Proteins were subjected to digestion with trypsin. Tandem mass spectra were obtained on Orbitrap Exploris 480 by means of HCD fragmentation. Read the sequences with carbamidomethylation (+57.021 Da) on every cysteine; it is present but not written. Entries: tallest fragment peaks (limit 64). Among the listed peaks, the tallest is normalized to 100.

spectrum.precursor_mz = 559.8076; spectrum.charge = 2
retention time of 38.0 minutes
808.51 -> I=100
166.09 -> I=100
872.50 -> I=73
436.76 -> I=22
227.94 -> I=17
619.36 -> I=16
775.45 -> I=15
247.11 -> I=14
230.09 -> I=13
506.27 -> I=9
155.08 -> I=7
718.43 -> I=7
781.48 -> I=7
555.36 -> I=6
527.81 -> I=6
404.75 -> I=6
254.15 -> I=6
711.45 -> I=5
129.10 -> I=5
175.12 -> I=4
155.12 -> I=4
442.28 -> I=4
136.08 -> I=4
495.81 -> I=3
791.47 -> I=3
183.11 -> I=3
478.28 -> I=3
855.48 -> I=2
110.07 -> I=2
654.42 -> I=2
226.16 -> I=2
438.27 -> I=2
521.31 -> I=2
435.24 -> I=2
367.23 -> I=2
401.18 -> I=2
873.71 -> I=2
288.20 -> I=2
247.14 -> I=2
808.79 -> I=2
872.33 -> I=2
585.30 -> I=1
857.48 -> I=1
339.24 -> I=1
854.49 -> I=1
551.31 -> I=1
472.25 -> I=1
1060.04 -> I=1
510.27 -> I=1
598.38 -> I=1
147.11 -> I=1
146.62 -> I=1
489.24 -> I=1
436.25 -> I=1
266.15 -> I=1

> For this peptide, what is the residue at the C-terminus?
That is arginine (R).

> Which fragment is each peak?
175.12 y1, 288.20 y2, 435.24 y3, 506.27 y4, 619.36 y5, 718.43 y6, 775.45 y7, 872.50 y8, 436.76 y8(2+), 510.27 y9(2+), 247.11 b2, 401.18 b4, 442.28 y4-CH4SO, 555.36 y5-CH4SO, 711.45 y7-CH4SO, 808.51 y8-CH4SO, 855.48 y8-NH3, 404.75 y8-CH4SO(2+), 478.28 y9-CH4SO(2+), 183.11 b2-CH4SO, 527.81 p-CH4SO(2+), 254.15 int PGV, 367.23 int PGVL, 438.27 int PGVLA, 585.30 int PGVLAM[+15.9949]

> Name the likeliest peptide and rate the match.
VM[+15.9949]PGVLAM[+15.9949]IR [almost certain]